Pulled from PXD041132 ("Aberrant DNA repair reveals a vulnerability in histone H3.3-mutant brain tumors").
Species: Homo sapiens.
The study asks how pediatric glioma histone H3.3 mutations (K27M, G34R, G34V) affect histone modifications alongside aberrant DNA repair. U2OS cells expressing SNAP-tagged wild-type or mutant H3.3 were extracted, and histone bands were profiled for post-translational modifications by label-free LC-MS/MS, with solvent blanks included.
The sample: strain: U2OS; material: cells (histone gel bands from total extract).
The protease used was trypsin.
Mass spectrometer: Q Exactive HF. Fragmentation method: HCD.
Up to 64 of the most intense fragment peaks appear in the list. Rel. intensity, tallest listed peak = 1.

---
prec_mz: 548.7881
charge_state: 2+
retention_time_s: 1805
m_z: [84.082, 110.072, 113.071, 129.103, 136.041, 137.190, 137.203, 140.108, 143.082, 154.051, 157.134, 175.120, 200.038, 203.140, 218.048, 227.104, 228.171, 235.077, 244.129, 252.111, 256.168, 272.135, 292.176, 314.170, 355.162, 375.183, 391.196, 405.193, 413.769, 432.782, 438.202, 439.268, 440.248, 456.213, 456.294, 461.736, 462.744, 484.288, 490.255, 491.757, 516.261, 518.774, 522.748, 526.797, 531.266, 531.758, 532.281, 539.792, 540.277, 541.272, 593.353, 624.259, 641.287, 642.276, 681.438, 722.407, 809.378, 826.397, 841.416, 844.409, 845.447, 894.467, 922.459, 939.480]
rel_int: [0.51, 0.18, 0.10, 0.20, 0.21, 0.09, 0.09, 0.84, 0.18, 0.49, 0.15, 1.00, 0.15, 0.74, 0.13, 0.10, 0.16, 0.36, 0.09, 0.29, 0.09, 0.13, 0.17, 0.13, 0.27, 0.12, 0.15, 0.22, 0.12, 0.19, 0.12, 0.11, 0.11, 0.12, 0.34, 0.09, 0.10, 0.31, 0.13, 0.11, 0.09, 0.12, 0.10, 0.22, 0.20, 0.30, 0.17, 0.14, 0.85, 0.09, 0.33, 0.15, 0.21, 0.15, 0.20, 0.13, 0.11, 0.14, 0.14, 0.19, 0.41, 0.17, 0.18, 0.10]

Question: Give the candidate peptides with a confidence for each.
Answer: {"SMREHPALR": "probable"}

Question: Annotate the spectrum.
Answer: 110.07 is immonium H, 175.12 is y1, 375.18 is b3, 405.19 is b7(2+), 439.27 is y4-NH3, 456.29 is y4, 461.74 is b8(2+), 539.79 is precursor-H2O(2+), 540.28 is precursor-NH3(2+), 593.35 is y5, 624.26 is b5-NH3, 641.29 is b5, 722.41 is y6, 809.38 is b7, 894.47 is a8, 922.46 is b8

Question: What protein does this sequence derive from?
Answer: Catechol O-methyltransferase domain-containing protein 1 (COMTD1, Q86VU5), residues 62 to 70.

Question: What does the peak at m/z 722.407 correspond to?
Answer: The peak at m/z 722.407 comes from y6, that is, the last 6 residues (EHPALR), charge 1+.

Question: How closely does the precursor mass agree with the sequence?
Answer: A theoretical m/z of 548.7876 puts the error at +0.8 ppm.